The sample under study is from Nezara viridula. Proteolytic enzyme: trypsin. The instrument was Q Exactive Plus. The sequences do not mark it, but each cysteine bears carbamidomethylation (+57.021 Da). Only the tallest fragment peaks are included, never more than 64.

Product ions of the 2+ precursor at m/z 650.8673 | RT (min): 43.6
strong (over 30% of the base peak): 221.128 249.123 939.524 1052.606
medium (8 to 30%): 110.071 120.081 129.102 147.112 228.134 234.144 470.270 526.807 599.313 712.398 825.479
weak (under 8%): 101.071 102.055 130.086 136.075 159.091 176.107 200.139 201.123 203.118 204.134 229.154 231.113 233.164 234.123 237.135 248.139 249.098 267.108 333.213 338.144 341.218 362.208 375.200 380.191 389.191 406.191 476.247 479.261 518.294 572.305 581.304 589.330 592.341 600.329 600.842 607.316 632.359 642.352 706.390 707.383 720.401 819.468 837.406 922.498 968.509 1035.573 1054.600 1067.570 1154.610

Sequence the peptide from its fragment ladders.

Precursor: m/z 650.8673; charge: 2+; neutral mass: 1299.720 Da.

With water plus a proton (19.018) as the starting point, the y ladder from the C-terminus reads:
y1 147.112: +128.094 = K
y2 234.144: +87.032 = S
y3 333.213: +99.069 = V
y4 470.270: +137.057 = H
y5 599.313: +129.043 = E
y6 712.398: +113.085 = L/I
y7 825.479: +113.081 = L/I
y8 939.524: +114.045 = N
y9 1052.606: +113.082 = L/I
Remainder from the last y ion to MH+: 248.12 = perhaps F + T (order unknown)

Series: b; read from: N-terminus; start: a proton (1.007):
b2 249.123: +248.116 = perhaps F + T (order unknown)
b3 362.208: +113.085 = L/I
b4 476.247: +114.039 = N
b5 589.330: +113.083 = L/I
b(n) 968.509: +379.179 = an open gap
b(n) 1154.610: +186.101 = perhaps S + V (order unknown)
From the final b ion to the full peptide (MH+, water subtracted): 128.11 = K

Sequence with mass gaps: {248.116}LNLLEHVSK. Any L could be I.

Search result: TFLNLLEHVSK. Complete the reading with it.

TF weighs 248.116, for the gap of 248.116.
Peptide mass: 1299.719 Da (calculated).

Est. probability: 0.99
Interpreted peaks:
y1+ +K	147.112
y2+ +S	234.144
y3+ +V	333.213
y4+ +H	470.270
y5+ +E	599.313
y6+ +L	712.398
y7+ +L	825.479
y8+ +N	939.524
y9+ +L	1052.606
y9++	526.807
b2+ +TF	249.123
b3+ +L	362.208
b4+ +N	476.247
b5+ +L	589.330
b8+ +LEH	968.509
b10+ +VS	1154.610
y1-H2O+	129.102
y1-NH3+	130.086
y5-H2O+	581.304
y8-NH3+	922.498
y9-NH3+	1035.573
y9-NH3++	518.294
b2-H2O+	231.113
b5-NH3+	572.305
a2+	221.128
parent-NH3++	642.352
LN-CO internal	200.139
LN internal	228.134
HV internal	237.135
EH-H2O internal	249.098
EH internal	267.108
LNL internal	341.218
FLN internal	375.200
LEH internal	380.191
LEHV internal	479.261
imm(E)	102.055
imm(H)	110.071
imm(F)	120.081